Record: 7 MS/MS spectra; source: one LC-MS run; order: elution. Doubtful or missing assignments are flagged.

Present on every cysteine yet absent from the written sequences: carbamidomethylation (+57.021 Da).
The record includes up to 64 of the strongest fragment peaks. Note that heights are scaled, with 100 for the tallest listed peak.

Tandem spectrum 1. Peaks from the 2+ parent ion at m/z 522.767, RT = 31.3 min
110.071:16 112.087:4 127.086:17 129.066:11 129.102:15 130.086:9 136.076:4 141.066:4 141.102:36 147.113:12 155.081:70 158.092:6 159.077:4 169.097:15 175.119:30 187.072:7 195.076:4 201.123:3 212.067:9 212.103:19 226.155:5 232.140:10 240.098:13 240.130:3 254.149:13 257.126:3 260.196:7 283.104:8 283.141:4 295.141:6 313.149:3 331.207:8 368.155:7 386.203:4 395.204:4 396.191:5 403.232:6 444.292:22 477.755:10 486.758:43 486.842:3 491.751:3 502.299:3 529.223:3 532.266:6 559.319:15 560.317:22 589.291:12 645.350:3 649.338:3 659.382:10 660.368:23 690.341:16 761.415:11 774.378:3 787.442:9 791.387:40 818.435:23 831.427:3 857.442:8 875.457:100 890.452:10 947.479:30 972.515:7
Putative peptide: PGVTTGELDR
Confidence: very high
Bond coverage: 8 of 9
From protein: Methionine aminopeptidase (map, Q1LNF9)
Explained peaks:
110.071 16 unassigned
112.087 4 immonium R-NH3
127.086 17 a2
129.066 11 unassigned
129.102 15 unassigned
130.086 9 unassigned
136.076 4 unassigned
141.066 4 unassigned
141.102 36 unassigned
147.113 12 unassigned
155.081 70 b2
158.092 6 y1-NH3
159.077 4 unassigned
169.097 15 unassigned
175.119 30 y1
187.072 7 unassigned
195.076 4 unassigned
201.123 3 unassigned
212.067 9 unassigned
212.103 19 unassigned
226.155 5 a3
232.140 10 unassigned
240.098 13 unassigned
240.130 3 unassigned
254.149 13 b3
257.126 3 unassigned
260.196 7 unassigned
283.104 8 unassigned
283.141 4 unassigned
295.141 6 unassigned
313.149 3 unassigned
331.207 8 unassigned
368.155 7 unassigned
386.203 4 y3-NH3
395.204 4 unassigned
396.191 5 y7 2+
403.232 6 y3
444.292 22 unassigned
477.755 10 unassigned
486.758 43 unassigned
486.842 3 unassigned
491.751 3 unassigned
502.299 3 unassigned
529.223 3 unassigned
532.266 6 y4
559.319 15 unassigned
560.317 22 unassigned
589.291 12 y5
645.350 3 unassigned
649.338 3 unassigned
659.382 10 unassigned
660.368 23 unassigned
690.341 16 y6
761.415 11 unassigned
774.378 3 unassigned
787.442 9 unassigned
791.387 40 y7
818.435 23 unassigned
831.427 3 unassigned
857.442 8 unassigned
875.457 100 unassigned
890.452 10 y8
947.479 30 y9
972.515 7 unassigned

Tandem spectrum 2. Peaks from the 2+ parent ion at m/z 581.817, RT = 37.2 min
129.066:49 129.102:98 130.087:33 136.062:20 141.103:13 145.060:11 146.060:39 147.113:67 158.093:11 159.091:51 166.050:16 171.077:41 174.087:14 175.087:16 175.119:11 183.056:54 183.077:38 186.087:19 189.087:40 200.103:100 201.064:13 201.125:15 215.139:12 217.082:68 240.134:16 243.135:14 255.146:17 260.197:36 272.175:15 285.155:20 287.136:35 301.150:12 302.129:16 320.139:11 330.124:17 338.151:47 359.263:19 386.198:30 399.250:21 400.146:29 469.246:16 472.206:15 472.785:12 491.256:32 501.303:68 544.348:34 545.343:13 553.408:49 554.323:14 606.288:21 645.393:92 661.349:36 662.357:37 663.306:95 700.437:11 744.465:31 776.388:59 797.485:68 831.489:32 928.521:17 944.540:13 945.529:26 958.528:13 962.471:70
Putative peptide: TDNSVTGQVLK via the M+1 peak
Confidence: high
Bond coverage: 8 of 10
From protein: ABC-type transporter, periplasmic component (Rmet_3513, Q1LHJ1)
Explained peaks:
129.066 49 unassigned
129.102 98 y1-H2O
130.087 33 y1-NH3
136.062 20 unassigned
141.103 13 unassigned
145.060 11 unassigned
146.060 39 unassigned
147.113 67 y1
158.093 11 unassigned
159.091 51 unassigned
166.050 16 unassigned
171.077 41 unassigned
174.087 14 unassigned
175.087 16 unassigned
175.119 11 unassigned
183.056 54 unassigned
183.077 38 unassigned
186.087 19 unassigned
189.087 40 a2
200.103 100 unassigned
201.064 13 unassigned
201.125 15 unassigned
215.139 12 unassigned
217.082 68 b2
240.134 16 unassigned
243.135 14 unassigned
255.146 17 unassigned
260.197 36 y2
272.175 15 unassigned
285.155 20 internal GQV
287.136 35 internal TGQ
301.150 12 internal NSV
302.129 16 unassigned
320.139 11 unassigned
330.124 17 unassigned
338.151 47 unassigned
359.263 19 y3
386.198 30 unassigned
399.250 21 unassigned
400.146 29 b4-H2O
469.246 16 unassigned
472.206 15 unassigned
472.785 12 unassigned
491.256 32 unassigned
501.303 68 unassigned
544.348 34 y5
545.343 13 unassigned
553.408 49 unassigned
554.323 14 unassigned
606.288 21 unassigned
645.393 92 y6
661.349 36 unassigned
662.357 37 unassigned
663.306 95 unassigned
700.437 11 unassigned
744.465 31 y7
776.388 59 unassigned
797.485 68 unassigned
831.489 32 y8
928.521 17 y9-NH3
944.540 13 unassigned
945.529 26 y9
958.528 13 unassigned
962.471 70 unassigned

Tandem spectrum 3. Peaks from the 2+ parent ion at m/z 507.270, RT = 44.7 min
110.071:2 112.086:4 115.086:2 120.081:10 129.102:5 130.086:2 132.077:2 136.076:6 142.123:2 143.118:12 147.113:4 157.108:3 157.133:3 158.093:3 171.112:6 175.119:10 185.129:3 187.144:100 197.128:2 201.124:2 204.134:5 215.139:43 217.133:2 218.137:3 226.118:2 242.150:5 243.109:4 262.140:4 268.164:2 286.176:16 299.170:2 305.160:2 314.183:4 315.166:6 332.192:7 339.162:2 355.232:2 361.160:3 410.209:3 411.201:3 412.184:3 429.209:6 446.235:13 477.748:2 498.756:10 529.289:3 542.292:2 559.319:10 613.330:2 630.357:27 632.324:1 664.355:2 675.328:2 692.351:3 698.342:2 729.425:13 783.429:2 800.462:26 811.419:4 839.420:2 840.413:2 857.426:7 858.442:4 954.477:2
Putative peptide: RPQFYFR
Confidence: high
Bond coverage: 5 of 6
From protein: Elongation factor Tu (tuf1, Q1LI13)
Explained peaks:
110.071 2 unassigned
112.086 4 immonium R-NH3
115.086 2 unassigned
120.081 10 immonium F
129.102 5 unassigned
130.086 2 unassigned
132.077 2 unassigned
136.076 6 immonium Y
142.123 2 unassigned
143.118 12 unassigned
147.113 4 unassigned
157.108 3 y1-H2O
157.133 3 unassigned
158.093 3 y1-NH3
171.112 6 unassigned
175.119 10 y1
185.129 3 unassigned
187.144 100 unassigned
197.128 2 unassigned
201.124 2 unassigned
204.134 5 unassigned
215.139 43 unassigned
217.133 2 unassigned
218.137 3 unassigned
226.118 2 unassigned
242.150 5 unassigned
243.109 4 unassigned
262.140 4 unassigned
268.164 2 unassigned
286.176 16 unassigned
299.170 2 unassigned
305.160 2 y2-NH3
314.183 4 unassigned
315.166 6 unassigned
332.192 7 unassigned
339.162 2 unassigned
355.232 2 unassigned
361.160 3 unassigned
410.209 3 unassigned
411.201 3 unassigned
412.184 3 unassigned
429.209 6 unassigned
446.235 13 unassigned
477.748 2 unassigned
498.756 10 p-NH3 2+
529.289 3 b4
542.292 2 unassigned
559.319 10 unassigned
613.330 2 unassigned
630.357 27 unassigned
632.324 1 y4
664.355 2 a5
675.328 2 b5-NH3
692.351 3 b5
698.342 2 unassigned
729.425 13 unassigned
783.429 2 unassigned
800.462 26 unassigned
811.419 4 a6
839.420 2 b6
840.413 2 unassigned
857.426 7 y6
858.442 4 unassigned
954.477 2 unassigned

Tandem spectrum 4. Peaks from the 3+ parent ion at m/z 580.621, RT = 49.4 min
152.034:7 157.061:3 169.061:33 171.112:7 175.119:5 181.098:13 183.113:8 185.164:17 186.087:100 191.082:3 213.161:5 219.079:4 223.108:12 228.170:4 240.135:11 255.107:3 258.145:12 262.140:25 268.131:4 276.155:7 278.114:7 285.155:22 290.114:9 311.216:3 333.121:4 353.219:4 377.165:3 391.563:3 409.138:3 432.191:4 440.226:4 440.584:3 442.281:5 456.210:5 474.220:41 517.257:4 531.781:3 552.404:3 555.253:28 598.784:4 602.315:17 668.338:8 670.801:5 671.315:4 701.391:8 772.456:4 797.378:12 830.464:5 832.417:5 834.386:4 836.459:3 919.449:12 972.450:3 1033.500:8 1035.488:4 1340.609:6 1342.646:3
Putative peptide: GQVIGSYNSMVKPDDK via the M+2 peak
Confidence: very high
Bond coverage: 12 of 15
From protein: Glutathione peroxidase (Rmet_0018, Q1LSH2)
Explained peaks:
152.034 7 unassigned
157.061 3 unassigned
169.061 33 b2-NH3
171.112 7 internal IG
175.119 5 unassigned
181.098 13 unassigned
183.113 8 unassigned
185.164 17 internal VI-CO
186.087 100 b2
191.082 3 unassigned
213.161 5 internal VI
219.079 4 internal SM
223.108 12 unassigned
228.170 4 internal VK
240.135 11 internal IGS-H2O
255.107 3 unassigned
258.145 12 internal IGS
262.140 25 y2
268.131 4 b3-NH3
276.155 7 unassigned
278.114 7 internal YN
285.155 22 b3
290.114 9 unassigned
311.216 3 unassigned
333.121 4 internal NSM
353.219 4 unassigned
377.165 3 y3
391.563 3 unassigned
409.138 3 unassigned
432.191 4 internal NSMV
440.226 4 unassigned
440.584 3 unassigned
442.281 5 unassigned
456.210 5 y4-H2O
474.220 41 y4
517.257 4 y9 2+
531.781 3 unassigned
552.404 3 unassigned
555.253 28 unassigned
598.784 4 y10 2+
602.315 17 y5
668.338 8 unassigned
670.801 5 y12 2+
671.315 4 unassigned
701.391 8 y6
772.456 4 unassigned
797.378 12 unassigned
830.464 5 unassigned
832.417 5 y7
834.386 4 unassigned
836.459 3 unassigned
919.449 12 y8
972.450 3 unassigned
1033.500 8 y9
1035.488 4 unassigned
1340.609 6 y12
1342.646 3 unassigned

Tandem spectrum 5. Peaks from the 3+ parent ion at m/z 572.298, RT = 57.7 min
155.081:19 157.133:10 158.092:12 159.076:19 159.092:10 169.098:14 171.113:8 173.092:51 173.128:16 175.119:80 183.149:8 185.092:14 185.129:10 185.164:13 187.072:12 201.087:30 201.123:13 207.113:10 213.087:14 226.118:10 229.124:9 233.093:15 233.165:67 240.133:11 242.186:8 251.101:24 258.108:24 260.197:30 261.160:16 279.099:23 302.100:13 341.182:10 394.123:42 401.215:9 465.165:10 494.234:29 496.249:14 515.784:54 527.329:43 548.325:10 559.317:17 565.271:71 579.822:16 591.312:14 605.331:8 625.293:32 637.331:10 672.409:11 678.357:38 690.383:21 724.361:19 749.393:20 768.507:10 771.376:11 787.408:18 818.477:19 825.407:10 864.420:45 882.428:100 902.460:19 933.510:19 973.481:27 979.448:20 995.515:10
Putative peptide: AEGAIDAGN[Deamidated]M[Oxidation]LKPALAR
Confidence: high
Bond coverage: 8 of 16
From protein: Chaperone protein ClpB (clpB, Q1LLY8)
Explained peaks:
155.081 19 unassigned
157.133 10 unassigned
158.092 12 y1-NH3
159.076 19 unassigned
159.092 10 unassigned
169.098 14 unassigned
171.113 8 unassigned
173.092 51 a2
173.128 16 unassigned
175.119 80 y1
183.149 8 unassigned
185.092 14 unassigned
185.129 10 unassigned
185.164 13 unassigned
187.072 12 unassigned
201.087 30 b2
201.123 13 unassigned
207.113 10 unassigned
213.087 14 unassigned
226.118 10 unassigned
229.124 9 unassigned
233.093 15 unassigned
233.165 67 unassigned
240.133 11 unassigned
242.186 8 unassigned
251.101 24 unassigned
258.108 24 b3
260.197 30 unassigned
261.160 16 unassigned
279.099 23 unassigned
302.100 13 unassigned
341.182 10 unassigned
394.123 42 unassigned
401.215 9 unassigned
465.165 10 unassigned
494.234 29 unassigned
496.249 14 unassigned
515.784 54 y9 2+
527.329 43 y5
548.325 10 unassigned
559.317 17 unassigned
565.271 71 unassigned
579.822 16 y11 2+
591.312 14 unassigned
605.331 8 y12-CH4SO 2+
625.293 32 unassigned
637.331 10 y12 2+
672.409 11 unassigned
678.357 38 unassigned
690.383 21 unassigned
724.361 19 unassigned
749.393 20 y15-NH3 2+
768.507 10 y7
771.376 11 unassigned
787.408 18 unassigned
818.477 19 unassigned
825.407 10 unassigned
864.420 45 unassigned
882.428 100 unassigned
902.460 19 unassigned
933.510 19 unassigned
973.481 27 unassigned
979.448 20 unassigned
995.515 10 unassigned

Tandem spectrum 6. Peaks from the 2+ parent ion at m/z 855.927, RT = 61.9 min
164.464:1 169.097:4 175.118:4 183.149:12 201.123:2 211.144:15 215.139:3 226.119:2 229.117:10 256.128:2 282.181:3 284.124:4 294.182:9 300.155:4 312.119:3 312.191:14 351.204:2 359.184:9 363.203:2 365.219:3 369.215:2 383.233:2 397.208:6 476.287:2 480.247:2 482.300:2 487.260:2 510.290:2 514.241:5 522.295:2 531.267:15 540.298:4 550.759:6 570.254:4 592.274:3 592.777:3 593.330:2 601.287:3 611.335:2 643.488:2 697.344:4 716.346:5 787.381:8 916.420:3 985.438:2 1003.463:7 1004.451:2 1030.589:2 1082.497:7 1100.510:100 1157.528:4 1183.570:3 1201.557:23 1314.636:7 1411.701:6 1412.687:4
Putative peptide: LDAPLTPSEAGQPGW[Oxidation]R
Confidence: low
Other possibilities: LDAPLTPSEAGQP[Oxidation]GWR (very low)
Explained peaks, taking the likeliest candidate:
164.464 1 unassigned
169.097 4 internal AP
175.118 4 y1
183.149 12 internal PL-CO
201.123 2 a2
211.144 15 internal PL
215.139 3 internal LT
226.119 2 internal QP
229.117 10 b2
256.128 2 unassigned
282.181 3 internal APL
284.124 4 internal DAP
294.182 9 internal PLT-H2O
300.155 4 b3
312.119 3 unassigned
312.191 14 internal PLT
351.204 2 unassigned
359.184 9 y2-H2O
363.203 2 unassigned
365.219 3 unassigned
369.215 2 a4
383.233 2 unassigned
397.208 6 b4
476.287 2 unassigned
480.247 2 unassigned
482.300 2 unassigned
487.260 2 unassigned
510.290 2 b5
514.241 5 y4-NH3
522.295 2 unassigned
531.267 15 y4
540.298 4 unassigned
550.759 6 y10 2+
570.254 4 internal PSEAGQ
592.274 3 y11-H2O 2+
592.777 3 y11-NH3 2+
593.330 2 b6-H2O
601.287 3 y11 2+
611.335 2 b6
643.488 2 unassigned
697.344 4 y13-H2O 2+
716.346 5 y6
787.381 8 y7
916.420 3 y8
985.438 2 y9-H2O
1003.463 7 y9
1004.451 2 unassigned
1030.589 2 unassigned
1082.497 7 y10-H2O
1100.510 100 y10
1157.528 4 unassigned
1183.570 3 unassigned
1201.557 23 y11
1314.636 7 y12
1411.701 6 y13
1412.687 4 unassigned

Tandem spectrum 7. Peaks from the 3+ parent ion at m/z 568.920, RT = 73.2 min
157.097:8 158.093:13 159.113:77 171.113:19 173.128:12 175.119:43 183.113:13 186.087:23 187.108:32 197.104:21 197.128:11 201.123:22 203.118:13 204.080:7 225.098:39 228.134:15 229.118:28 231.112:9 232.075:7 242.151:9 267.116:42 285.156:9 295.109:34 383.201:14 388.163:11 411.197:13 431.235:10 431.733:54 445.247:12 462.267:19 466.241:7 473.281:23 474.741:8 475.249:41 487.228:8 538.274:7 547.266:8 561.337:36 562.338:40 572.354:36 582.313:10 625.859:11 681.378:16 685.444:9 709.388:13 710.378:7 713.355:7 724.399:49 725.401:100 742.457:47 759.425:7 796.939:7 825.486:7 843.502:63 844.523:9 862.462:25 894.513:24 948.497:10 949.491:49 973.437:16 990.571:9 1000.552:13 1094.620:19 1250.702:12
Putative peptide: GLACCAVEMMHAGAAR
Confidence: high
Bond coverage: 7 of 15
From protein: NADH-quinone oxidoreductase subunit B (nuoB, Q1LPW2)
Explained peaks:
157.097 8 unassigned
158.093 13 y1-NH3
159.113 77 unassigned
171.113 19 b2
173.128 12 unassigned
175.119 43 y1
183.113 13 unassigned
186.087 23 unassigned
187.108 32 unassigned
197.104 21 unassigned
197.128 11 unassigned
201.123 22 unassigned
203.118 13 unassigned
204.080 7 unassigned
225.098 39 unassigned
228.134 15 unassigned
229.118 28 unassigned
231.112 9 unassigned
232.075 7 unassigned
242.151 9 b3
267.116 42 unassigned
285.156 9 unassigned
295.109 34 unassigned
383.201 14 unassigned
388.163 11 unassigned
411.197 13 unassigned
431.235 10 unassigned
431.733 54 unassigned
445.247 12 y5
462.267 19 unassigned
466.241 7 unassigned
473.281 23 unassigned
474.741 8 unassigned
475.249 41 unassigned
487.228 8 y9 2+
538.274 7 unassigned
547.266 8 unassigned
561.337 36 unassigned
562.338 40 unassigned
572.354 36 unassigned
582.313 10 y6
625.859 11 unassigned
681.378 16 unassigned
685.444 9 unassigned
709.388 13 unassigned
710.378 7 unassigned
713.355 7 y7
724.399 49 unassigned
725.401 100 unassigned
742.457 47 unassigned
759.425 7 unassigned
796.939 7 unassigned
825.486 7 unassigned
843.502 63 unassigned
844.523 9 unassigned
862.462 25 unassigned
894.513 24 unassigned
948.497 10 unassigned
949.491 49 unassigned
973.437 16 y9
990.571 9 unassigned
1000.552 13 unassigned
1094.620 19 unassigned
1250.702 12 unassigned

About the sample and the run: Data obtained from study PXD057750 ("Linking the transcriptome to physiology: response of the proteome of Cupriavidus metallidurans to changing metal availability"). Sample from Cupriavidus metallidurans CH34. Ultrasonication, ultracentrifugation into soluble and membrane fractions, SP3 digestion with trypsin/Lys-C, C18 cleanup; 180 min nanoLC gradient, Orbitrap Exploris 480 with FAIMS, label-free. Sample details: medium: Tris-buffered mineral salt medium with sodium gluconate. Digestion of the proteins employed trypsin. Spectra were acquired by HCD fragmentation; the instrument was Orbitrap Exploris 480.